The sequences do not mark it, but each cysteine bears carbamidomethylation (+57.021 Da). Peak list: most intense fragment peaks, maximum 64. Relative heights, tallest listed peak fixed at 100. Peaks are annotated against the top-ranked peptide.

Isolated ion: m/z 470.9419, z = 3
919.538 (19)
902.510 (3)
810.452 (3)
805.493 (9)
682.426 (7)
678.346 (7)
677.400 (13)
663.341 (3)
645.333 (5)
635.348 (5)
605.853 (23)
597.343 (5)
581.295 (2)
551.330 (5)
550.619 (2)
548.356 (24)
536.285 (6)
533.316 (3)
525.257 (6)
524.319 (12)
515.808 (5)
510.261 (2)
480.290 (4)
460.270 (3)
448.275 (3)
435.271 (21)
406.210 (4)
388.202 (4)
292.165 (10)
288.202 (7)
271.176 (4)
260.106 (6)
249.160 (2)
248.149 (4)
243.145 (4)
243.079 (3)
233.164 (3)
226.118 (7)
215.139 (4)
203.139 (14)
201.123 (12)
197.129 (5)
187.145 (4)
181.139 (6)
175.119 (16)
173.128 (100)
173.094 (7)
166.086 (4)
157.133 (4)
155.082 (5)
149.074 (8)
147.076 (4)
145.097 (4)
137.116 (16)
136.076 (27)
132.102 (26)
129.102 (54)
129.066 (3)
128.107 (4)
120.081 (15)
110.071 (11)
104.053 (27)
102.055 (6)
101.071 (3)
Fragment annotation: 175.119 y1 +R | 288.202 y2 +L | 435.271 y3 +F | 548.356 y4 +I | 677.400 y5 +E | 805.493 y6 +K | 919.538 y7 +N | 460.270 y7^2 | 524.319 y8^2 +K | 605.853 y9^2 +Y | 201.123 b2 +SL | 271.176 y2-17 | 902.510 y7-17 | 515.808 y8-17^2 | 597.343 y9-17^2 | 173.128 a2 | 243.145 int. KN | 292.165 int. YK | 406.210 int. YKN | 102.055 imm E | 120.081 imm F | 136.076 imm Y
Sequence: SLYKNKEIFLR
P(correct): 99%
Theoretical neutral mass: 1409.8031 Da; Explained intensity: 53%; Bonds covered: 9 of 10; From protein: Endoplasmin (HSP90B1, P14625); Protein's organism: Homo sapiens; Precursor neutral mass: 1409.804 Da; Residues whose order the peaks leave open: S1-L2

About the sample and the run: The sample was sourced from Homo sapiens. Fragmentation by HCD.